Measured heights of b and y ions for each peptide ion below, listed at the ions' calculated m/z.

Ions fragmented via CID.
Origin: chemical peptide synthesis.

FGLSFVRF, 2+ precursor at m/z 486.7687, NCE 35
166.09 120 y1
205.10 240 b2
318.18 280 b3
322.19 250 y2
384.72 130 y6(2+)
404.23 330 b7(2+)
405.21 150 b4
413.23 80 y7(2+)
421.26 390 y3
552.28 90 b5
568.32 500 y4
651.35 70 b6
655.36 999 y5
768.44 270 y6
807.45 180 b7
825.46 120 y7

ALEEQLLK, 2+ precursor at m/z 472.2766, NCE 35
147.11 80 y1
185.13 260 b2
260.20 150 y2
314.17 50 b3
373.28 70 y3
380.22 70 y6(2+)
436.76 110 y7(2+)
443.21 40 b4
501.34 70 y4
571.27 40 b5
630.38 250 y5
684.36 140 b6
759.42 999 y6
797.44 220 b7

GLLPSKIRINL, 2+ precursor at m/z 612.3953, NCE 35
284.20 30 b3
378.76 20 y6(2+)
422.27 30 y7(2+)
433.28 20 b8(2+)
470.80 999 y8(2+)
489.83 20 b9(2+)
515.33 50 y4
527.34 270 y9(2+)
546.85 100 b10(2+)
583.88 20 y10(2+)
628.41 90 y5
709.46 20 b7
756.51 40 y6
843.54 50 y7
865.56 10 b8
940.59 400 y8
978.65 10 b9

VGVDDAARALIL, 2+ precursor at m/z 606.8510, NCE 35
245.19 130 y2
371.19 30 b4
392.70 10 b8(2+)
421.76 20 y8(2+)
428.22 90 b9(2+)
429.31 20 y4
484.76 559 b10(2+)
486.22 40 b5
528.81 30 y10(2+)
541.30 999 b11(2+)
557.26 30 b6
585.41 80 y5
628.29 30 b7
656.45 50 y6
727.48 40 y7
784.39 100 b8
842.51 40 y8
855.43 80 b9
957.54 50 y9
968.52 599 b10
1081.60 40 b11

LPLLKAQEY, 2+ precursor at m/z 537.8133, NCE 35
182.08 160 y1
211.14 90 b2
283.21 10 b5(2+)
311.12 50 y2
324.23 100 b3
432.74 150 y7(2+)
437.31 90 b4
439.18 30 y3
447.28 180 b8(2+)
481.27 999 y8(2+)
510.22 350 y4
565.41 30 b5
636.44 20 b6
638.31 200 y5
751.40 190 y6
764.50 120 b7
864.48 220 y7
893.55 180 b8
961.54 60 y8

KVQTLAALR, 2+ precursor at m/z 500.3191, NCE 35
175.12 67 y1
228.17 67 b2
229.14 22 b4(2+)
288.20 44 y2
356.23 44 b3
359.24 89 y3
386.74 89 y7(2+)
430.28 266 y4
436.27 44 y8(2+)
457.28 44 b4
543.36 178 y5
570.36 67 b5
641.40 44 b6
644.41 444 y6
712.44 44 b7
772.47 999 y7
825.52 67 b8
871.54 710 y8

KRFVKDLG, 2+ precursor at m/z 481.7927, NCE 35
189.12 60 y2
285.20 20 b2
304.15 20 y3
330.22 130 b5(2+)
387.73 250 b6(2+)
417.75 40 y7(2+)
432.27 60 b3
444.28 999 b7(2+)
531.34 80 b4
659.44 220 b5
678.38 30 y6
774.46 160 b6
834.48 20 y7

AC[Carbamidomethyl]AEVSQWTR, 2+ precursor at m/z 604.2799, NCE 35
175.12 20 y1
232.08 230 b2
276.17 160 y2
303.11 170 b3
432.15 240 b4
462.25 280 y3
488.75 30 y8(2+)
531.22 490 b5
568.76 130 y9(2+)
590.30 220 y4
618.26 50 b6
677.34 999 y5
746.31 150 b7
776.40 500 y6
905.45 450 y7
932.39 200 b8
976.48 849 y8
1033.44 140 b9

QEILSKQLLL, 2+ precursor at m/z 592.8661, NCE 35
245.19 190 y2
258.11 95 b2
371.19 190 b3
470.78 143 b8(2+)
484.28 285 b4
527.32 999 b9(2+)
571.31 238 b5
614.42 190 y5
701.46 428 y6
814.54 238 y7
927.62 143 y8
940.55 285 b8

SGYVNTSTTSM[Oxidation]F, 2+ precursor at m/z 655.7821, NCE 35
308.12 351 b3
313.12 185 y2
400.15 351 y3
407.19 481 b4
501.20 444 y4
521.24 351 b5
602.25 555 y5
622.28 555 b6
689.28 851 y6
709.32 240 b7
790.33 537 y7
810.36 333 b8
904.37 999 y8
911.41 314 b9
998.44 333 b10
1003.44 166 y9
1145.48 444 b11

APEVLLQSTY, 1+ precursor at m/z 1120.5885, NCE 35
370.16 10 y3
397.21 90 b4
498.22 40 y4
510.29 250 b5
611.30 110 y5
623.38 599 b6
724.39 80 y6
751.43 999 b7
823.46 60 y7
838.47 330 b8
939.51 370 b9
1049.55 20 y9

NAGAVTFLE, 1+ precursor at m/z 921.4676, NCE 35
314.15 58 b4
413.21 135 b5
509.26 211 y4
514.26 192 b6
608.33 154 y5
661.33 557 b7
679.37 38 y6
736.39 192 y7
774.41 999 b8
807.42 96 y8

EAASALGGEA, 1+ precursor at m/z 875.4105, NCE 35
272.12 20 b3
446.22 80 y5
543.28 160 b6
600.30 120 b7
604.29 100 y7
657.32 130 b8
675.33 110 y8
786.36 999 b9

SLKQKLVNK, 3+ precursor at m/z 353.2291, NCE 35
147.11 130 y1
201.12 185 b2
237.16 195 y4(2+)
261.16 152 y2
293.19 98 b5(2+)
301.21 43 y5(2+)
329.22 43 b3
360.22 293 y3
365.23 109 y6(2+)
399.27 65 b7(2+)
429.28 999 y7(2+)
456.29 195 b8(2+)
457.28 141 b4
473.31 348 y4
485.82 130 y8(2+)
585.37 130 b5
601.40 43 y5
729.46 54 y6